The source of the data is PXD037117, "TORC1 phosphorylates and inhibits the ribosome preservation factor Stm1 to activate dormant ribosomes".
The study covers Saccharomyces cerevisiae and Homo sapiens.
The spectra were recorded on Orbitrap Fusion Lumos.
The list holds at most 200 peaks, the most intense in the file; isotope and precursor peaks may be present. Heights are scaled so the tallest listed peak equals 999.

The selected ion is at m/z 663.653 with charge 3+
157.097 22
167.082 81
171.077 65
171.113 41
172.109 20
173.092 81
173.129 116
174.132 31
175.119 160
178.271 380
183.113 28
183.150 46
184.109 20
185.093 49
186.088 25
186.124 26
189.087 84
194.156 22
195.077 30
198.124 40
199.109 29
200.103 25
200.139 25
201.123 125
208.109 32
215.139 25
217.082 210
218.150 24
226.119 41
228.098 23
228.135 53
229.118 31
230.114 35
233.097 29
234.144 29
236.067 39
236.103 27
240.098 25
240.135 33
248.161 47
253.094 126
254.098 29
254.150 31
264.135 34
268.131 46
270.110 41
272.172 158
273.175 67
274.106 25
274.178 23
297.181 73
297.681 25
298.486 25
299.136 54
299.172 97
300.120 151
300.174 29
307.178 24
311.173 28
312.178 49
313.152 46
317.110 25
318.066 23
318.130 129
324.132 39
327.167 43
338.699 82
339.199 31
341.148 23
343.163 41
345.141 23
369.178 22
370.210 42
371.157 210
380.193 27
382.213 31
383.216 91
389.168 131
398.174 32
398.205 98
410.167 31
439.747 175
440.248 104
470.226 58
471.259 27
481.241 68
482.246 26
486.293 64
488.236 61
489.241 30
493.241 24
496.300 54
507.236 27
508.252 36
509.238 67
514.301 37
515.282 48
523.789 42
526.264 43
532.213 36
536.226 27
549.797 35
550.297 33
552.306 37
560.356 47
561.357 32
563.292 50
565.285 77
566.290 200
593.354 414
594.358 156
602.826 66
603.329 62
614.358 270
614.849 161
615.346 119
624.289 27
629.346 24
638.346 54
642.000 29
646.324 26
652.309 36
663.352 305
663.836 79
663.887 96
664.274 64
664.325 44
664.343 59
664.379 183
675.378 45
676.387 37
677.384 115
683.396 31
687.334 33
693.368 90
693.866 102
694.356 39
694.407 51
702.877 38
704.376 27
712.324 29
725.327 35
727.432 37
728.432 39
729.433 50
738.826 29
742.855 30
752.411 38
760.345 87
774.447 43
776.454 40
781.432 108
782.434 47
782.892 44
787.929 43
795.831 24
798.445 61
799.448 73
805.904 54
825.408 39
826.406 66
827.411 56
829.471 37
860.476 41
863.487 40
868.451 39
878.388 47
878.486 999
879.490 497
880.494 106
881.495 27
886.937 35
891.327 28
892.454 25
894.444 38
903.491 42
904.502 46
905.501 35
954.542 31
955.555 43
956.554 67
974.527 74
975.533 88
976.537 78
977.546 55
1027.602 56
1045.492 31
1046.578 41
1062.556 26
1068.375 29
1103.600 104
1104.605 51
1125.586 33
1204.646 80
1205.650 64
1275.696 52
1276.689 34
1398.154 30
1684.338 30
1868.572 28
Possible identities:
- TDTAVQATGS[+79.9663]VPSTPIAHR, 99%
Formula: C80H134N25O32P; Theoretical neutral mass: 1987.9364 Da; Explained intensity: 43%; Bonds covered: 13 of 18
Annotation: y1+ at 175.12, y2+ at 312.18, y3+ at 383.22, y4+ at 496.30, y5+ at 593.35, y5++ at 297.18, y6+ at 694.41, y7+ at 781.43, y8+ at 878.49, y8++ at 439.75, y17++ at 886.94, b2+ at 217.08, b3+ at 318.13, b4+ at 389.17, b5+ at 488.24, b7+ at 687.33, y6-H2O++ at 338.70, y7-H2O++ at 382.21, y8-H2O+ at 860.48, y10-H3PO4+ at 1046.58, y10-H3PO4++ at 523.79, y11-H3PO4+ at 1103.60, y11-H3PO4++ at 552.31, y12-H3PO4+ at 1204.65, y12-H3PO4++ at 602.83, y13-H3PO4++ at 638.35, y14-NH3++ at 742.86, b3-H2O+ at 300.12, b4-H2O+ at 371.16, b5-H2O+ at 470.23, a2+ at 189.09, internal PS-CO at 157.10, internal PS-H2O at 167.08, internal AV at 171.11, internal QA-CO at 172.11, internal TA at 173.09, internal PS at 185.09, internal TP at 199.11, internal QA at 200.10, internal VQ-CO at 200.14, internal VQ at 228.14, internal ATG at 230.11, internal AVQ at 299.17, internal AVQA at 370.21, y5++ isotope at 297.68, internal AVQ isotope at 300.17, y6-H2O++ isotope at 339.20, y8++ isotope at 440.25, b5+ isotope at 489.24, y5+ isotope at 594.36, y12-H3PO4++ isotope at 603.33, y7+ isotope at 782.43, y8+ isotope at 879.49, y8+ 2nd isotope at 880.49, y8+ 3rd isotope at 881.50, y11-H3PO4+ isotope at 1104.61, y12-H3PO4+ isotope at 1205.65